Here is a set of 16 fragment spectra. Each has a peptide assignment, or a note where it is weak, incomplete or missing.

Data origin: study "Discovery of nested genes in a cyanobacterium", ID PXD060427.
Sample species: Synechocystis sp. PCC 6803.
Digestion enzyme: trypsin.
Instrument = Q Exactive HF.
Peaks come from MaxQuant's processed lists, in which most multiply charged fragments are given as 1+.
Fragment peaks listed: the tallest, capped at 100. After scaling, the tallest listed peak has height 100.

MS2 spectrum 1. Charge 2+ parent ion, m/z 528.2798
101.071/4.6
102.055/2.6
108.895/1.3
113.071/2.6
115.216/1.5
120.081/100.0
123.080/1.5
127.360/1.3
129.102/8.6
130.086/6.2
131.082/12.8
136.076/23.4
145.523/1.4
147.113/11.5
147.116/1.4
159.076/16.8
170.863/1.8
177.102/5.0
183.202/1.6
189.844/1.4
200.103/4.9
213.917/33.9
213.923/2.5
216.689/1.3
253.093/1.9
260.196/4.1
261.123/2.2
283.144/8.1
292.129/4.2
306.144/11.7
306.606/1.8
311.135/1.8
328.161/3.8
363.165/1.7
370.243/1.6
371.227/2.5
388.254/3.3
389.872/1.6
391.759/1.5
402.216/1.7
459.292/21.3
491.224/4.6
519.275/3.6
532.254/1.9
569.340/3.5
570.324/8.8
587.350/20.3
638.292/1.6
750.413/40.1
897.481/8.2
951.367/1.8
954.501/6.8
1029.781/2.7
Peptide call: TGFYQAQIK
P(correct): 99%
Other contenders: n/a
Calculated mass: 1054.5447 Da
Precursor mass error: +0.3 ppm
Cleavages seen: 8 of 8
Peak assignments: Imm-F 120.08, y6 750.41, Imm-Y 136.08, y4 459.29, y5 587.35, b2 159.08, a2 131.08, b3 306.14, y1 147.11, y5-NH3 570.32, y1-H2O 129.10, y7 897.48, y8 954.50, y1-NH3 130.09, int(QA) 200.10, int(YQAQ) 491.22, Imm-Q 101.07, int(YQ) 292.13, y2 260.20, int(QAQ) 328.16, precursor-H2O²⁺ 519.28, y3 388.25, y3-NH3 371.23, int(YQA) 363.17, y3-H2O 370.24

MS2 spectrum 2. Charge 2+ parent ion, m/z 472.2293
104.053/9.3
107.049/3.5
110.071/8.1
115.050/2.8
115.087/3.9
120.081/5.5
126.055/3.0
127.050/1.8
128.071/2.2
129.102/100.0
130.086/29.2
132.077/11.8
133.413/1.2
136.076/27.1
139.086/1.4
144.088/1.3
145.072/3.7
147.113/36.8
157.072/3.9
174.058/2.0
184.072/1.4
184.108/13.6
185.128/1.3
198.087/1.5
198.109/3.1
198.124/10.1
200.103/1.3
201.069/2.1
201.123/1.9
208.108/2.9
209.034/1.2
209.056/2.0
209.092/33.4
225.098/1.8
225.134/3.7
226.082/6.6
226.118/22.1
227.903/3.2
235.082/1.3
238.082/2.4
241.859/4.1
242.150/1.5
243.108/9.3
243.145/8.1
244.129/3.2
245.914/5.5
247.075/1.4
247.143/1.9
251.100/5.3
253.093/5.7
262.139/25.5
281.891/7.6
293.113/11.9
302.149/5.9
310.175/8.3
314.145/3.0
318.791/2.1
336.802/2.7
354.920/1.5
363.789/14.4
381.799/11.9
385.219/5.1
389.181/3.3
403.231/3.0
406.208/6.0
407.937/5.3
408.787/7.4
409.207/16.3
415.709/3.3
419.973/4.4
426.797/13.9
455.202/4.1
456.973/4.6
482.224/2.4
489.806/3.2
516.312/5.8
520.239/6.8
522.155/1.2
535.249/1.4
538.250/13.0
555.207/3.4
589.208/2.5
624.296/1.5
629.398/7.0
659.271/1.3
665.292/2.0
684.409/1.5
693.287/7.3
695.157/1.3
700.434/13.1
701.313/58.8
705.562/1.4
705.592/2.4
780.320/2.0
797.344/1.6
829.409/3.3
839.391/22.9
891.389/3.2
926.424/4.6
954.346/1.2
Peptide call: NKYEFDK
P(correct): 99%
Other contenders: n/a
Calculated mass: 942.4447 Da
Precursor mass error: -0.7 ppm
Cleavages seen: 6 of 6
Peak assignments: y1-H2O 129.10, y5 701.31, y1 147.11, y1-NH3 130.09, Imm-Y 136.08, y2 262.14, b2-NH3 226.12, y3 409.21, y4 538.25, b2 243.15, y4-H2O 520.24, b3 406.21, Imm-F 120.08, b2-H2O 225.13, int(YEFD) 555.21, y6 829.41, b3-NH3 389.18, y2-H2O 244.13, b5-NH3 665.29, b6-NH3 780.32, b6 797.34, b4 535.25

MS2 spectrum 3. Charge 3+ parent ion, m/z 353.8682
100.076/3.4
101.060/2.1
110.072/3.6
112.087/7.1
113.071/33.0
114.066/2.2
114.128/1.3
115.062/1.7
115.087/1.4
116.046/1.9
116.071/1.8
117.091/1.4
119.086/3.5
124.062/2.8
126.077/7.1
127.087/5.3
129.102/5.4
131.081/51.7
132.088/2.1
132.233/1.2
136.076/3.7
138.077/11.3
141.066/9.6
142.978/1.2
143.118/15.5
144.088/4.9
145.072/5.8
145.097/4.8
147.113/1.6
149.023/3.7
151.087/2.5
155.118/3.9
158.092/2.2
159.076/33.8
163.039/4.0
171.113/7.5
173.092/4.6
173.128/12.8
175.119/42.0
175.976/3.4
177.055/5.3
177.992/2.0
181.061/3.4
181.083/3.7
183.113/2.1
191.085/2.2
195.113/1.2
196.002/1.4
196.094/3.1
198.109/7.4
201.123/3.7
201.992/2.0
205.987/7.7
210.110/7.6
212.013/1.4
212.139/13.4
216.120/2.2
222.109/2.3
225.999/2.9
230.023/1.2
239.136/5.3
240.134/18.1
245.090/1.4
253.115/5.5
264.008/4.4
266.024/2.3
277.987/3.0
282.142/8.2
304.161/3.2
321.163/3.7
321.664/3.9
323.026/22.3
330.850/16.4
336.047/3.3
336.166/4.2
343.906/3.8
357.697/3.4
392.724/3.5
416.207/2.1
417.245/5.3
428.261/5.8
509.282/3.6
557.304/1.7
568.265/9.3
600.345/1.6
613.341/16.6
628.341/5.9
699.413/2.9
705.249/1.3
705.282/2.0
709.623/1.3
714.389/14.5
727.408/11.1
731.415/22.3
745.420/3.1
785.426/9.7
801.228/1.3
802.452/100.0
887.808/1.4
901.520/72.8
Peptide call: GTVATGRIER
P(correct): 99%
Other contenders: n/a
Calculated mass: 1058.5833 Da
Precursor mass error: -0.5 ppm
Cleavages seen: 6 of 9
Peak assignments: y7 802.45, y8 901.52, a2 131.08, y1 175.12, b2 159.08, y6 731.42, b3-H2O 240.13, y5-NH3 613.34, int(VA-CO) 143.12, y6-NH3 714.39, int(TV-CO) 173.13, y7-NH3 785.43, b2-H2O 141.07, int(VA) 171.11, Imm-R-NH3 112.09, int(TGRI) 428.26, y3 417.25, int(AT-CO) 145.10, int(AT) 173.09, int(TV) 201.12, y7-H2O²⁺ 392.72, y6-NH3²⁺ 357.70, y2 304.16, y1-NH3 158.09, int(TV-H2O) 183.11

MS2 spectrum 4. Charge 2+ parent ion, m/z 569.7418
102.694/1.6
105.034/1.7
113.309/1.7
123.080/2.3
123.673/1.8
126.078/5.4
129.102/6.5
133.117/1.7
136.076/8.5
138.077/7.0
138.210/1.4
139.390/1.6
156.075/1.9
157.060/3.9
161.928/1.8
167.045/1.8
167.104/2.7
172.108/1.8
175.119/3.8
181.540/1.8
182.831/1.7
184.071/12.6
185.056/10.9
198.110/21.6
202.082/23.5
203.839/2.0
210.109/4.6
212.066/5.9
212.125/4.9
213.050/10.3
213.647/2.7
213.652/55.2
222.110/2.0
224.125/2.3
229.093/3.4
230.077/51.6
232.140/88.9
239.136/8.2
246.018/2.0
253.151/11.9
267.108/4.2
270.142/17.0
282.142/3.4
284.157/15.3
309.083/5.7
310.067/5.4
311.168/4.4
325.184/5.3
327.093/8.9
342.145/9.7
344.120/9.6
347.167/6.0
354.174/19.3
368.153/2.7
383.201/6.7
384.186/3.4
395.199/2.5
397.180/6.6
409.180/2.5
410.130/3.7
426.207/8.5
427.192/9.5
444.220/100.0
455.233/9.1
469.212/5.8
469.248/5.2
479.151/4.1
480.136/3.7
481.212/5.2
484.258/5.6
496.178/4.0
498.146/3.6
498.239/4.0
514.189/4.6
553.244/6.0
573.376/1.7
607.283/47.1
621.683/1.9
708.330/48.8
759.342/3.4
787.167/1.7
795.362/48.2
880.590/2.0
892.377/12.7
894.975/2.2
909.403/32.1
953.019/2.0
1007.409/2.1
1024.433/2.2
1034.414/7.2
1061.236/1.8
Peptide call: NDNSTYPDGR
P(correct): 99%
Other contenders: n/a
Calculated mass: 1137.4687 Da
Precursor mass error: +0.3 ppm
Cleavages seen: 9 of 9
Peak assignments: y4 444.22, y2 232.14, b2 230.08, y6 708.33, y7 795.36, y5 607.28, y8 909.40, a2 202.08, y8-NH3 892.38, b2-NH3 213.05, b3 344.12, y4-NH3 427.19, b3-NH3 327.09, Imm-Y 136.08, y4-H2O 426.21, y3 347.17, b2-H2O 212.07, b5-H2O 514.19, y1 175.12, y9 1024.43, y9-NH3 1007.41

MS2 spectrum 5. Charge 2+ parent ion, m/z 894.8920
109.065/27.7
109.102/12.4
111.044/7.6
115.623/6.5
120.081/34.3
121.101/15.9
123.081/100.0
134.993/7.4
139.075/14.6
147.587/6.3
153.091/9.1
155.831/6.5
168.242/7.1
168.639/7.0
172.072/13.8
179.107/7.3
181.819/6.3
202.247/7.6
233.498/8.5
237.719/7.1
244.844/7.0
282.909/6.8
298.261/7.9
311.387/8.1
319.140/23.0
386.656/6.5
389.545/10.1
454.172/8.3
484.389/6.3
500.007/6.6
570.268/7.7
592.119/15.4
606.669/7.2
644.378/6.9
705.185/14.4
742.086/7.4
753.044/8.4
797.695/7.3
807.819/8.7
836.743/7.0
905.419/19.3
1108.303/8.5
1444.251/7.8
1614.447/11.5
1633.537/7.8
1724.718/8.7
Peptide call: NGFTSVM(+15.99)MDGSLEADAK
P(correct): 40%
Other contenders: NGFTSVMM(+15.99)DGSLEADAK (20%)
Localization is not certain.
Peak assignments (best match): Imm-F 120.08, b3 319.14, y9 905.42, b2 172.07

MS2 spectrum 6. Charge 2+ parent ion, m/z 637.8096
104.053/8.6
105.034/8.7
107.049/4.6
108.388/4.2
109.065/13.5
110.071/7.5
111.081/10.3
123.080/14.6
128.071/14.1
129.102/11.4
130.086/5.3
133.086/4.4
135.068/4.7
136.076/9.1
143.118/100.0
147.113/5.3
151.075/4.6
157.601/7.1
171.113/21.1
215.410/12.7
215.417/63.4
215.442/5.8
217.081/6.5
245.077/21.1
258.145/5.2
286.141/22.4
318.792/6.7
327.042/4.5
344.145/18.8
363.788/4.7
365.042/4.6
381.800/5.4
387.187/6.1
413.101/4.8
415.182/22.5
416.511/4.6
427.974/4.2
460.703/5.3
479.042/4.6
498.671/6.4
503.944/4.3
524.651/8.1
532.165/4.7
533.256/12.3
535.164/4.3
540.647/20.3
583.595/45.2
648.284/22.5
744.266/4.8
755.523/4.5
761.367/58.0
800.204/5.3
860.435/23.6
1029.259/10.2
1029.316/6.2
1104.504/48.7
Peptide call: AVDEVLDQEEK
P(correct): 99%
Other contenders: n/a
Calculated mass: 1273.6038 Da
Precursor mass error: +0.7 ppm
Cleavages seen: 7 of 10
Peak assignments: a2 143.12, y6 761.37, y9 1104.50, y7 860.44, y5 648.28, b4 415.18, b3 286.14, int(DE) 245.08, b2 171.11, int(VDE) 344.15, y4 533.26, y1-H2O 129.10, int(DE-CO) 217.08, y3-H2O 387.19, y1 147.11, y1-NH3 130.09, a3 258.15

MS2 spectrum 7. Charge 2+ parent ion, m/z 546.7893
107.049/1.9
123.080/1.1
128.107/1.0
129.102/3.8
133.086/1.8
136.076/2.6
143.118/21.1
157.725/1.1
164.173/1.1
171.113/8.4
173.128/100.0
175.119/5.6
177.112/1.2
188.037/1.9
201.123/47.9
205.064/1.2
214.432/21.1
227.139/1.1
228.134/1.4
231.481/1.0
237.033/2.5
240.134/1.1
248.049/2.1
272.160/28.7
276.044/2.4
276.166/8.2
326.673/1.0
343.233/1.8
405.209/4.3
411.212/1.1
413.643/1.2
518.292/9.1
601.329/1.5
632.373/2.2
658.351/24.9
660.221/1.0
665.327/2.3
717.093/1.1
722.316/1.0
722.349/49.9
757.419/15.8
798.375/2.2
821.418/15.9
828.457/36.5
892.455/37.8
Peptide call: SIAVGM(+15.99)IETR
P(correct): 99%
Other contenders: n/a
Calculated mass: 1091.5645 Da
Precursor mass error: -0.4 ppm
Cleavages seen: 8 of 9
Peak assignments: a2 173.13, y6 722.35, b2 201.12, y8 892.46, y8-CH4SO 828.46, b3 272.16, y6-CH4SO 658.35, int(AV-CO) 143.12, y7 821.42, y7-CH4SO 757.42, y4 518.29, int(AV) 171.11, y2 276.17, y1 175.12, y3 405.21, y5 665.33, y5-CH4SO 601.33, int(AVG) 228.13, int(GM(+15.99)) 205.06, y7²⁺ 411.21

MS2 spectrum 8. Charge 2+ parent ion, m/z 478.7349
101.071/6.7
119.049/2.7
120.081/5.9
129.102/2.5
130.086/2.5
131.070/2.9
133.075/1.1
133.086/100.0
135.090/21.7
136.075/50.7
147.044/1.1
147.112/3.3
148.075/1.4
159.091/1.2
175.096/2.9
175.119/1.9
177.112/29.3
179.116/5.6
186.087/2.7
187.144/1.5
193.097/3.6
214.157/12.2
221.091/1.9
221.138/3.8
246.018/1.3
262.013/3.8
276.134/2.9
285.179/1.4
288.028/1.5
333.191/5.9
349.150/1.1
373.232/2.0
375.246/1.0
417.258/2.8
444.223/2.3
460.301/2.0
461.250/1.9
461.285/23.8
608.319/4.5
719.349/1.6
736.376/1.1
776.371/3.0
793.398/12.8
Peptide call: YGQFQWK
P(correct): 99%
Other contenders: n/a
Calculated mass: 955.4552 Da
Precursor mass error: +0.0 ppm
Cleavages seen: 6 of 6
Peak assignments: Imm-Y 136.08, y6 793.40, Imm-Q 101.07, Imm-F 120.08, y2 333.19, y4 608.32, a2 193.10, y1 147.11, y6-NH3 776.37, y1-NH3 130.09, y1-H2O 129.10, y3-NH3 444.22, y3 461.25, b2 221.09, y5-NH3 719.35, Imm-W 159.09, b3 349.15, y5 736.38

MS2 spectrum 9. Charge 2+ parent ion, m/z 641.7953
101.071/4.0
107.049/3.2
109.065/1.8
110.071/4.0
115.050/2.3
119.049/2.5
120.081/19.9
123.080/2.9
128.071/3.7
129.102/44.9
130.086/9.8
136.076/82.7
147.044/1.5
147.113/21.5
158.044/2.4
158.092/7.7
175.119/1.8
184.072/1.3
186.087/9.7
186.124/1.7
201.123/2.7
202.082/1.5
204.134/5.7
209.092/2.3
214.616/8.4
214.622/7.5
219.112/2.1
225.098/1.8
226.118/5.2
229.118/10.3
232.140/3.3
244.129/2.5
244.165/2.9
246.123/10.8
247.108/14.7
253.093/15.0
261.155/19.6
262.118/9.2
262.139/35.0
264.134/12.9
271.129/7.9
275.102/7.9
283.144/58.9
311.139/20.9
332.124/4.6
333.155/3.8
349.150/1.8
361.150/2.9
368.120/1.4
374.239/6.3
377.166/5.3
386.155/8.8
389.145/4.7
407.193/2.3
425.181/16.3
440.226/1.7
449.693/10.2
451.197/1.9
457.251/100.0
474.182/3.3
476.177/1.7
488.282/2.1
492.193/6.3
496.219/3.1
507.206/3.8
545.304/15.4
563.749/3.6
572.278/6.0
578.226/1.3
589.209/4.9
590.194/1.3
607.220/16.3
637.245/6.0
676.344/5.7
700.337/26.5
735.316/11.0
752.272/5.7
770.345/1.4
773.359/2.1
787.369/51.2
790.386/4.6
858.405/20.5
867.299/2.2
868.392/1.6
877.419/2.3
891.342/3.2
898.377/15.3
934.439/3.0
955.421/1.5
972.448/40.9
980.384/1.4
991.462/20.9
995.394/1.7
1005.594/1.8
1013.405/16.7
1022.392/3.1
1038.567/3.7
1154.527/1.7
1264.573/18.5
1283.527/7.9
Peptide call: QYGGSNMGNLGGK
P(correct): 99%
Other contenders: n/a
Calculated mass: 1281.5772 Da
Precursor mass error: -0.9 ppm
Cleavages seen: 12 of 12
Peak assignments: Imm-Y 136.08, y1-H2O 129.10, y1 147.11, y11 991.46, y3 261.16, y6 545.30, a2 264.13, y1-NH3 130.09, b2-NH3 275.10, y4 374.24, y7 676.34, y2 204.13, b4-NH3 389.15, b3-NH3 332.12, y8 790.39, a1 101.07, b9-H2O 891.34, y10 934.44, y3-NH3 244.13, y9 877.42, y5 488.28, y8-NH3 773.36, b3 349.15, b5-NH3 476.18, y2-H2O 186.12, y12 1154.53, int(GGS) 202.08, int(GGS-H2O) 184.07

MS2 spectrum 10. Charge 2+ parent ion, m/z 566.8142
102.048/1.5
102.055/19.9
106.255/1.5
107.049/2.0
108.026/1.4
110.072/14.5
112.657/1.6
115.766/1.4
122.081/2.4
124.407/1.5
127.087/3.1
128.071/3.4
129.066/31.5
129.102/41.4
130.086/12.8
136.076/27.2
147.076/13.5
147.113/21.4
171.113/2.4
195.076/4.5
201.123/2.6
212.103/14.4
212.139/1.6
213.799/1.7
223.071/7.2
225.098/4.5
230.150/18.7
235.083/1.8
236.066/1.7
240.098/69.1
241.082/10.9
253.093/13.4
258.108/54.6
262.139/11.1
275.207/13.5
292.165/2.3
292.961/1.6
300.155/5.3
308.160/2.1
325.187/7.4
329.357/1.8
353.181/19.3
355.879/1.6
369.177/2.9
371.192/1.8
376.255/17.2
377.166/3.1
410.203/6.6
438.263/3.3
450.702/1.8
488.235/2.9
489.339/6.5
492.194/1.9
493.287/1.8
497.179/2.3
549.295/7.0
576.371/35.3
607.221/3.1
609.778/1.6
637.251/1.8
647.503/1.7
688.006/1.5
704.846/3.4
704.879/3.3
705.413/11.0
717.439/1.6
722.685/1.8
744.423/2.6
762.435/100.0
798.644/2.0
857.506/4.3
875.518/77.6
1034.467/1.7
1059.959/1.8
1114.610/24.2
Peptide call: EQLGESITKK
P(correct): 99%
Other contenders: n/a
Calculated mass: 1131.6136 Da
Precursor mass error: +0.3 ppm
Cleavages seen: 8 of 9
Peak assignments: y7 762.44, y8 875.52, b2-H2O 240.10, b2 258.11, y1-H2O 129.10, y5 576.37, y1 147.11, a1 102.06, b3-H2O 353.18, int(TK) 230.15, y3 376.26, y2 275.21, y1-NH3 130.09, y6 705.41, b2-NH3 241.08, b4-H2O 410.20, y4 489.34, int(LGE) 300.16, y8-H2O 857.51, y8²⁺ 438.26, int(SI) 201.12, y7-H2O 744.42, int(LG) 171.11, b3 371.19, y9-H2O²⁺ 493.29, int(TK-H2O) 212.14

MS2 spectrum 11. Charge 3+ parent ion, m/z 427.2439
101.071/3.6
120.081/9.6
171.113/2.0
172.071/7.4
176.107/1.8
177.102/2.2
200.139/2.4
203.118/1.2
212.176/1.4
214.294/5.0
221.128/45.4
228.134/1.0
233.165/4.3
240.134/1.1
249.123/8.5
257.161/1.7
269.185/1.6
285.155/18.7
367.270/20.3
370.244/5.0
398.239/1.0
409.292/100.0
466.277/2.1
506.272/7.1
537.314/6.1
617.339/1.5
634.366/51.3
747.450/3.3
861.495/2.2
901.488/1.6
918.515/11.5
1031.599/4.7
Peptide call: TFIGNLPAYRK
P(correct): 99%
Other contenders: n/a
Calculated mass: 1278.7085 Da
Precursor mass error: +1.1 ppm
Cleavages seen: 7 of 10
Peak assignments: y5 634.37, a2 221.13, int(IGN) 285.16, y8 918.52, Imm-F 120.08, b2 249.12, int(GN) 172.07, y4 537.31, y9 1031.60, y6 747.45, int(NL-CO) 200.14, y7 861.50, y3 466.28, int(IG) 171.11, y8-NH3 901.49, y5-NH3 617.34, int(IGNL) 398.24, int(NL) 228.13

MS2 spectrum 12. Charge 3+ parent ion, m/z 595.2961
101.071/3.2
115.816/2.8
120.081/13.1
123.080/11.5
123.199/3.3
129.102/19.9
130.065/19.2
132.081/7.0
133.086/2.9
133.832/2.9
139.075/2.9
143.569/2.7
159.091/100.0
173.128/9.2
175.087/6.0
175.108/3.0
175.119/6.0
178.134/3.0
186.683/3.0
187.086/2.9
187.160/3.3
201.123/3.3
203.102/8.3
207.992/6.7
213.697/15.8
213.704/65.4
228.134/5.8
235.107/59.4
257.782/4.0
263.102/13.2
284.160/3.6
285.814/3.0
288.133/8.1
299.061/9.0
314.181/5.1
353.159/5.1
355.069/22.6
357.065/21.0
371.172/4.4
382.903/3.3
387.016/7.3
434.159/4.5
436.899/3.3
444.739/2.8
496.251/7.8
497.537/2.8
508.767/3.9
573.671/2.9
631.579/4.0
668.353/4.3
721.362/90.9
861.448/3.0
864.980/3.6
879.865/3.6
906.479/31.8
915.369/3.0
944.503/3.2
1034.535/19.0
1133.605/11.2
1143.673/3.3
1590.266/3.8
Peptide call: DFWTTVQGKPQSSFR
P(correct): 99%
Other contenders: n/a
Calculated mass: 1782.8689 Da
Precursor mass error: -1.4 ppm
Cleavages seen: 8 of 14
Peak assignments: Imm-W 159.09, y6 721.36, a2 235.11, y8 906.48, y9 1034.54, b2 263.10, Imm-F 120.08, y10 1133.61, int(TV-CO) 173.13, int(TT) 203.10, int(WT) 288.13, y4 496.25, y1 175.12, int(VQ) 228.13, int(QGK) 314.18, y12²⁺ 668.35, y9-H2O²⁺ 508.77, int(TV) 201.12, Imm-Q 101.07, int(TT-CO) 175.11, y8-H2O²⁺ 444.74

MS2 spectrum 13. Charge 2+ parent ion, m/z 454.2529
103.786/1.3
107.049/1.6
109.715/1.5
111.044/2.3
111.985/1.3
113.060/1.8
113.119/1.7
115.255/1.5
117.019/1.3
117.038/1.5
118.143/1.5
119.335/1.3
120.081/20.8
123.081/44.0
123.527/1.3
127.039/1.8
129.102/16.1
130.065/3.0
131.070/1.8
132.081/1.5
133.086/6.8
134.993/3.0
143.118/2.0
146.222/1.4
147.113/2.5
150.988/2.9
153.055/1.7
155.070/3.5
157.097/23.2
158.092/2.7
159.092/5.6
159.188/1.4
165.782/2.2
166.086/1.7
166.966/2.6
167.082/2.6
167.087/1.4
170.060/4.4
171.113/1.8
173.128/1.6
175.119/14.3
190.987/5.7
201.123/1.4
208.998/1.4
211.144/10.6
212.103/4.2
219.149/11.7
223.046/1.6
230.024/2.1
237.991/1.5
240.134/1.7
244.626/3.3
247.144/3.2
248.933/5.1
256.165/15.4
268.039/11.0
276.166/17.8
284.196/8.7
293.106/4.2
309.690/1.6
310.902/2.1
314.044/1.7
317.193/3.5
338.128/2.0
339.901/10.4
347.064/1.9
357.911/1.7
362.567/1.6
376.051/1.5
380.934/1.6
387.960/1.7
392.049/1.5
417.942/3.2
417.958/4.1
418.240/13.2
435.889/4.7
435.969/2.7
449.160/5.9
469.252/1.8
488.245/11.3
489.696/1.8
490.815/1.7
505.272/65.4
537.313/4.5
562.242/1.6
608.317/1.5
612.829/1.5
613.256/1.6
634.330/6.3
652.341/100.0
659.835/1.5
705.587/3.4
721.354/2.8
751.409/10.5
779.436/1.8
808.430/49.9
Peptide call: VGVFSTAAR
P(correct): 99%
Other contenders: n/a
Calculated mass: 906.4923 Da
Precursor mass error: -1.2 ppm
Cleavages seen: 7 of 8
Peak assignments: y6 652.34, y5 505.27, y8 808.43, b2 157.10, Imm-F 120.08, a2 129.10, b3 256.17, y1 175.12, y4 418.24, int(VF-CO) 219.15, y5-NH3 488.25, y7 751.41, y6-H2O 634.33, y3 317.19, y5-NH3²⁺ 244.63, int(VF) 247.14, y1-NH3 158.09

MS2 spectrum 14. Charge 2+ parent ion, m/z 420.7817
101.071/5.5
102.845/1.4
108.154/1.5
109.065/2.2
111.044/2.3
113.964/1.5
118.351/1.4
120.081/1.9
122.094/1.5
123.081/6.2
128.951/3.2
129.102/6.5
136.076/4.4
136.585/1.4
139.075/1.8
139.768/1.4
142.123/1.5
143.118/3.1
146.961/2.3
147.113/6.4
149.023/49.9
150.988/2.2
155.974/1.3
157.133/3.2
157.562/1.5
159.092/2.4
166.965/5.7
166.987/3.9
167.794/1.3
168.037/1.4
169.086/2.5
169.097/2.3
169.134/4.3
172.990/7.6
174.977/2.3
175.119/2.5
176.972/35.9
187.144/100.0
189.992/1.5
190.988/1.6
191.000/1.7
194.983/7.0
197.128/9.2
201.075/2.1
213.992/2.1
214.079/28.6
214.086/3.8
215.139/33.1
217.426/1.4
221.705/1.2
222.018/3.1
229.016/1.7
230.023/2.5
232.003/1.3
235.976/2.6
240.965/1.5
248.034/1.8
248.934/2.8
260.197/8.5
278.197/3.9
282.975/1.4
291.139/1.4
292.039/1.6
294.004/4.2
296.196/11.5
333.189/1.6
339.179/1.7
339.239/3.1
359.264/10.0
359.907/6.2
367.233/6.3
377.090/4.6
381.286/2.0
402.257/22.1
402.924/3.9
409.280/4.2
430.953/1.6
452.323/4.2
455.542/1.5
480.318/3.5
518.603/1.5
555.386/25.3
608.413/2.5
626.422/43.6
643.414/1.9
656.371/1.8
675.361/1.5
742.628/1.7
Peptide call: TLAPVVLK
P(correct): 95%
Other contenders: n/a
Calculated mass: 839.5480 Da
Precursor mass error: +1.0 ppm
Cleavages seen: 5 of 7
Peak assignments: a2 187.14, y6 626.42, b2 215.14, y5 555.39, int(PVV) 296.20, y3 359.26, b2-H2O 197.13, y2 260.20, y1-H2O 129.10, y1 147.11, int(APVV) 367.23, int(PVVL) 409.28, y5²⁺ 278.20, int(AP) 169.10

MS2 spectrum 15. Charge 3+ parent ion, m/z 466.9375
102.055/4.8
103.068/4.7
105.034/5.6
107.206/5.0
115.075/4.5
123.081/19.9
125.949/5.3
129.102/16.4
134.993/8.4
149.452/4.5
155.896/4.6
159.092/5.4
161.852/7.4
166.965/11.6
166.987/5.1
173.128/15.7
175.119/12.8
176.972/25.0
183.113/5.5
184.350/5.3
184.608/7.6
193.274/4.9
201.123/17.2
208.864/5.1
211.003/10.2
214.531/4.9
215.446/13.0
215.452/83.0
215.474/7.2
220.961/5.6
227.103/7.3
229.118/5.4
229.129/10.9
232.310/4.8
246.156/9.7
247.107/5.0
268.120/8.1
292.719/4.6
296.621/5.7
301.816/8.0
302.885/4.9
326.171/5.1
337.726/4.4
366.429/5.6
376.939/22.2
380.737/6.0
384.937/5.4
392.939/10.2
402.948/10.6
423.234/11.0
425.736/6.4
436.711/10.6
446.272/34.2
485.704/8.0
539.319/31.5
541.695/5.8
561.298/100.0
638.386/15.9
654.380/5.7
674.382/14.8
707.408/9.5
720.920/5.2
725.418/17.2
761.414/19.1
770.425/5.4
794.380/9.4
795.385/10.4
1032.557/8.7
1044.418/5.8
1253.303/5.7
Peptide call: KLAPEVSIDSIAR
P(correct): 99%
Other contenders: n/a
Calculated mass: 1397.7878 Da
Precursor mass error: +2.0 ppm
Cleavages seen: 7 of 12
Peak assignments: y5 561.30, y4 446.27, b5 539.32, y7 761.41, b7 725.42, b6 638.39, y6 674.38, y1 175.12, y2-NH3 229.13, y2 246.16, b7-H2O 707.41, int(PEV) 326.17, Imm-E 102.06

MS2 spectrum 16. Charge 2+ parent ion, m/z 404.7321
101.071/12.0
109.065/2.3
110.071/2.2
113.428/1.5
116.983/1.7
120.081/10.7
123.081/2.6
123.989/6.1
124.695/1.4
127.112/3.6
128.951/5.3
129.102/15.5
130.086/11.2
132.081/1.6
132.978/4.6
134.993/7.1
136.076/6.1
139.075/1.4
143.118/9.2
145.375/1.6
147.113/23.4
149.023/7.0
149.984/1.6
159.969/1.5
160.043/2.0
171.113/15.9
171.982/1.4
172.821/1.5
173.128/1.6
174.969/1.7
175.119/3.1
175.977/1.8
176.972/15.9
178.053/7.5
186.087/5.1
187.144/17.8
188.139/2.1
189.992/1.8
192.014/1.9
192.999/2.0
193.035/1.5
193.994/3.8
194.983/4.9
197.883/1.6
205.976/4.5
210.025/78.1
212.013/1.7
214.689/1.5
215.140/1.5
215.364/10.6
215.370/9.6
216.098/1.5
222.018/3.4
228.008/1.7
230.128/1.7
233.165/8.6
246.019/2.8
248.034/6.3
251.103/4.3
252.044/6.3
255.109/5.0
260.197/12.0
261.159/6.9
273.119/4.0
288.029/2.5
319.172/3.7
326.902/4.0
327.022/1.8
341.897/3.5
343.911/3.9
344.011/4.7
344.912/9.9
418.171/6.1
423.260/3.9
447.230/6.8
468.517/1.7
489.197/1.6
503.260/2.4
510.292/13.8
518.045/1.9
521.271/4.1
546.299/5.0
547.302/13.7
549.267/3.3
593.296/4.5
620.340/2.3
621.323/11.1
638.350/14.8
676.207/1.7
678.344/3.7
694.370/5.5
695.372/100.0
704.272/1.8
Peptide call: LGQSYIK
P(correct): 99%
Other contenders: n/a
Calculated mass: 807.4491 Da
Precursor mass error: +0.7 ppm
Cleavages seen: 6 of 6
Peak assignments: y6 695.37, y1 147.11, b2 171.11, y1-H2O 129.10, y5 638.35, y4 510.29, y2 260.20, Imm-Q 101.07, y1-NH3 130.09, y5-NH3 621.32, a2 143.12, Imm-Y 136.08, int(GQS-H2O) 255.11, a5 521.27, int(GQS) 273.12, y3 423.26, y6-NH3 678.34, b5 549.27, y5-H2O 620.34